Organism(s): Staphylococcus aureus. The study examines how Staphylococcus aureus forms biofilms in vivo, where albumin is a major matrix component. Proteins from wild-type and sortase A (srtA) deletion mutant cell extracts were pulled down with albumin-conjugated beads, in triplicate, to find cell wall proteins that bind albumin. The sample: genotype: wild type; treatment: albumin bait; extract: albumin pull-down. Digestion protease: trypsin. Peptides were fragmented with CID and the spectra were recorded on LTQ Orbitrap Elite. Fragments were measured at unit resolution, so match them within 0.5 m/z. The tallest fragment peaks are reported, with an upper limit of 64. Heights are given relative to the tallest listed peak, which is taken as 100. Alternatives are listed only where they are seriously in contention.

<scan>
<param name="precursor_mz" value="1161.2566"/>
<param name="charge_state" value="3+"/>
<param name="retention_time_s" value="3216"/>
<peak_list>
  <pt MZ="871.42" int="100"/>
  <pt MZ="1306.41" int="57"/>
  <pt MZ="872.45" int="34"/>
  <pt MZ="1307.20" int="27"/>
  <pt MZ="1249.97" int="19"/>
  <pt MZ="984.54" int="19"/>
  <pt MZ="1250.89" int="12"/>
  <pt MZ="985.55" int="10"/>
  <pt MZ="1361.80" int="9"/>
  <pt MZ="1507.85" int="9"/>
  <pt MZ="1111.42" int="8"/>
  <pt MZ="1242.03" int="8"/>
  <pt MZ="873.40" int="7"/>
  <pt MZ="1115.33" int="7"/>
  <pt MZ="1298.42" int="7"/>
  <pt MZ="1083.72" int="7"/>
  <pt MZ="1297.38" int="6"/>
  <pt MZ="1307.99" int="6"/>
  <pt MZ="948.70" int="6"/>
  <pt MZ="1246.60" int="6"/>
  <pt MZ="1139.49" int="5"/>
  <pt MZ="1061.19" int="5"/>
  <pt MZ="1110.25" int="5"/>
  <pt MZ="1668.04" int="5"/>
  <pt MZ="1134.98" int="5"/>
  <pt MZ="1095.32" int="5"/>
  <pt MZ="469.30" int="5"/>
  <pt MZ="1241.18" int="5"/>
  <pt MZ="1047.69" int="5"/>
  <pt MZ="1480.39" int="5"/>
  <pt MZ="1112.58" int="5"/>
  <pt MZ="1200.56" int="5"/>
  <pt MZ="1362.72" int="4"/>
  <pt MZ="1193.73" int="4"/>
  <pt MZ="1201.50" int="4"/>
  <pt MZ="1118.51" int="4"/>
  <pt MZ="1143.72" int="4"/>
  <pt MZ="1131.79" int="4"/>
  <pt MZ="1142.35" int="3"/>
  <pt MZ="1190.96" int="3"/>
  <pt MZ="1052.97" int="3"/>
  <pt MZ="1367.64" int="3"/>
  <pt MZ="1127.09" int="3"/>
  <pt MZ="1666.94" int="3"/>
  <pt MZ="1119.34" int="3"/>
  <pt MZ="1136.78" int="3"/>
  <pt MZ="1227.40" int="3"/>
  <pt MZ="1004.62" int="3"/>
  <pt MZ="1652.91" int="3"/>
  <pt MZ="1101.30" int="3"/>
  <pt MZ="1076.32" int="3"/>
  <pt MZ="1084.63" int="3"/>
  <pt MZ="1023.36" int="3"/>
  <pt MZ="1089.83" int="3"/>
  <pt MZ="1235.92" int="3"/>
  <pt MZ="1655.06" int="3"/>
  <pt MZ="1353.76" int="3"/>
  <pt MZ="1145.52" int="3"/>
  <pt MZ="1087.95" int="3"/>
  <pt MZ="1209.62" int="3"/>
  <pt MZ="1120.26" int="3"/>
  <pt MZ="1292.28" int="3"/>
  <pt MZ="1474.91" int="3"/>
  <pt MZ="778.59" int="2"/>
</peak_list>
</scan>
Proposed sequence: KLNIPIVGIVDTNC[+71.0371]DPDEIDYVIPANDDAIR (doubtful, 35%) / none of these (leaning, 65%)
Measured neutral mass: 3480.748 Da
Matched peaks: 469.30 b4 | 778.59 b7 | 871.42 y8 | 872.45 y8 iso1 | 948.70 b9 | 984.54 y9 | 985.55 y9 iso1 | 1004.62 b18++ | 1047.69 b10 | 1061.19 b19++ | 1083.72 y10 | 1084.63 y10 iso1 | 1246.60 y11 | 1249.97 b22++ | 1306.41 b23++ | 1361.80 y12 | 1362.72 y12 iso1 | 1474.91 y13 | 1666.94 b15